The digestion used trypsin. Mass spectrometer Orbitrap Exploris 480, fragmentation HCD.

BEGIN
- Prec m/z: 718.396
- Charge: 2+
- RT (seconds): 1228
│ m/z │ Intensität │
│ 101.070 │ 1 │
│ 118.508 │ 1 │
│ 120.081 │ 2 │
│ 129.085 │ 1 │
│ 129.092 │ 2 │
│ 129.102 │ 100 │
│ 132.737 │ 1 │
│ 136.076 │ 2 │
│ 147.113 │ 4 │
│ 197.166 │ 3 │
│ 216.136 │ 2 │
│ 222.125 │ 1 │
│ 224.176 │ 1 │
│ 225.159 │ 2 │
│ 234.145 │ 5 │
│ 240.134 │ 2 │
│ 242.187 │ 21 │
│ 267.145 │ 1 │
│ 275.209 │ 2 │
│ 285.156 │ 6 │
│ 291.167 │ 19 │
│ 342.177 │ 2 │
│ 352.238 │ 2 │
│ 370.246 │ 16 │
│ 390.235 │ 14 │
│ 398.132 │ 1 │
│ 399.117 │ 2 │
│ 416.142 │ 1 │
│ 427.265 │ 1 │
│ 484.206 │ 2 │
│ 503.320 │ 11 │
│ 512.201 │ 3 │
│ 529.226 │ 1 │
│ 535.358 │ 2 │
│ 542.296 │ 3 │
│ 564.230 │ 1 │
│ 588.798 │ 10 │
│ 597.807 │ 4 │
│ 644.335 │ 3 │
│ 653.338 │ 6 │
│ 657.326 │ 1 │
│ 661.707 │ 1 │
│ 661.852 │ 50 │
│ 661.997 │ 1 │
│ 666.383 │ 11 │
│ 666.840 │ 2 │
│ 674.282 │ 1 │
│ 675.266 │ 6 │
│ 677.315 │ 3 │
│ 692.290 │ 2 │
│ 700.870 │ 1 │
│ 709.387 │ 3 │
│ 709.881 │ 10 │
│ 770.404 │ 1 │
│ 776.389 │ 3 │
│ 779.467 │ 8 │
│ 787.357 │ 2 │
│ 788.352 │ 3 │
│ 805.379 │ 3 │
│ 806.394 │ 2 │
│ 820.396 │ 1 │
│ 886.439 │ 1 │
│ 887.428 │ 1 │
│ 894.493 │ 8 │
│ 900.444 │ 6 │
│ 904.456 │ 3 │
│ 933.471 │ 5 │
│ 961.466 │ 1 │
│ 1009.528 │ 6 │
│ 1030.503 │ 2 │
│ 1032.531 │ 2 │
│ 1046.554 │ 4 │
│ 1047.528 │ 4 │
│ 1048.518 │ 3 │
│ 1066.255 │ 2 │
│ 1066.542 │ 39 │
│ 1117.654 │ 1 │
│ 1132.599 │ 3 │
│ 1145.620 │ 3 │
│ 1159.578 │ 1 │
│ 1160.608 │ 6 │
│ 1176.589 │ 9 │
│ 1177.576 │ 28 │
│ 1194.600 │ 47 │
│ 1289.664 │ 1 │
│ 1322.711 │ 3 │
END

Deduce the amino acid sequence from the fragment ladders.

For the precursor at m/z 718.396 in charge state 2+, the neutral mass is 1434.777 Da.

Series: y; read from: C-terminus; start: water plus a proton (19.018):
y1 147.113: +128.095 = K
y2 234.145: +87.032 = S
y3 291.167: +57.022 = G
y4 390.235: +99.068 = V
y5 503.320: +113.085 = L/I
y6 666.383: +163.063 = Y
y7 779.467: +113.084 = L/I
y8 894.493: +115.026 = D
y9 1009.528: +115.035 = D
y10 1066.542: +57.014 = G
y11 1194.600: +128.058 = Q
Subtracting the last y ion from MH+: 241.18 = maybe K + L/I; order not shown

The b series is read from the N-terminus and starts from a proton (1.007):
b2 242.187: +241.180 = maybe K + L/I; order not shown
b3 370.246: +128.059 = Q
b4 427.265: +57.019 = G
b5 542.296: +115.031 = D
b6 657.326: +115.030 = D
b7 770.404: +113.078 = L/I
b8 933.471: +163.067 = Y
b9 1046.554: +113.083 = L/I
b10 1145.620: +99.066 = V
b12 1289.664: +144.044 = maybe G + S; order not shown
What is left from the last b ion to MH+ less water: 128.11 = K

Partial sequence: (241.180 Da)QGDDLYLVGSK. I and L are not distinguished.

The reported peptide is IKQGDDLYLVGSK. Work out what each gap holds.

241.180 Da is IK, whose residues add up to 241.179.
The whole peptide comes to 1434.772 Da, against 1434.777 measured.

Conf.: very high
Assignments:
* 147.113 = y1
* 234.145 = y2
* 291.167 = y3
* 390.235 = y4
* 503.320 = y5
* 666.383 = y6
* 779.467 = y7
* 894.493 = y8
* 1009.528 = y9
* 1066.542 = y10
* 1194.600 = y11
* 597.807 = y11++
* 661.852 = y12++
* 242.187 = b2
* 370.246 = b3
* 427.265 = b4
* 542.296 = b5
* 657.326 = b6
* 770.404 = b7
* 933.471 = b8
* 1046.554 = b9
* 1145.620 = b10
* 1289.664 = b12
* 129.102 = y1-H2O
* 216.136 = y2-H2O
* 1176.589 = y11-H2O
* 1177.576 = y11-NH3
* 588.798 = y11-H2O++
* 653.338 = y12-NH3++
* 224.176 = b2-H2O
* 225.159 = b2-NH3
* 352.238 = b3-H2O
* 709.387 = parent-H2O++
* 709.881 = parent-NH3++
* 416.142 = internal-QGDD
* 101.070 = imm. Q
* 136.076 = imm. Y